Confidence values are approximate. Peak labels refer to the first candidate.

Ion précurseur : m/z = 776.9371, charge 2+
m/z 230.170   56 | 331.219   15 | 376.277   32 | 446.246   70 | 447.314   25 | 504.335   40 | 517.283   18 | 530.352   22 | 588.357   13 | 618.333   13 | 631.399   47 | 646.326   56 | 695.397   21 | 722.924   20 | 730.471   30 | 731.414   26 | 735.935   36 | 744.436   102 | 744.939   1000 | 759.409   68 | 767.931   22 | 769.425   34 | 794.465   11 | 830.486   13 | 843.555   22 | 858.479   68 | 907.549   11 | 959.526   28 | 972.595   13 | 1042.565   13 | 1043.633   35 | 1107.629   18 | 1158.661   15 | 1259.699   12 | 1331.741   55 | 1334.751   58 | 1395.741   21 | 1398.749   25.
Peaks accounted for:
m/z 376.277: y1+ +K[TMT6plex]
m/z 447.314: y2+ +A
m/z 695.397: y4+ +TM[Oxidation]
m/z 794.465: y5+ +V
m/z 907.549: y6+ +L
m/z 1107.629: y8+ +AE
m/z 331.219: b1+ +[TMT6plex]-T
m/z 446.246: b2+ +D
m/z 517.283: b3+ +A
m/z 646.326: b4+ +E
m/z 759.409: b5+ +L
m/z 858.479: b6+ +V
m/z 959.526: b7+ +T
m/z 530.352: y3-CH4SO+
m/z 631.399: y4-CH4SO+
m/z 730.471: y5-CH4SO+
m/z 843.555: y6-CH4SO+
m/z 972.595: y7-CH4SO+
m/z 1043.633: y8-CH4SO+
m/z 1158.661: y9-CH4SO+
m/z 1042.565: b8-CH4SO+
m/z 618.333: a4+
m/z 731.414: a5+
m/z 830.486: a6+
m/z 744.939: p-CH4SO++
m/z 767.931: p-H2O++
m/z 230.170: whole tag
Candidates, best first: {"[TMT6plex]-TDAELVTM[Oxidation]AK[TMT6plex]": "99%"}
Modified residues: a TMT 6/10/11-plex tag on the N-terminus, oxidation on M8 and a TMT 6/10/11-plex tag on K10 | Mass error: +0.8 ppm | Matched intensity: 81% | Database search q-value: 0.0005 | From protein: Carbamoyl phosphate synthase arginine-specific small chain (CHLRE_06g308500v5, A8IMN5)

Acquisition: The sample originates from Chlamydomonas reinhardtii. Sample conditions: material: extracellular vesicles from culture medium. The protein sample was treated with trypsin for digestion. The peptide ions were fragmented by HCD; the mass spectrometer was Orbitrap Fusion.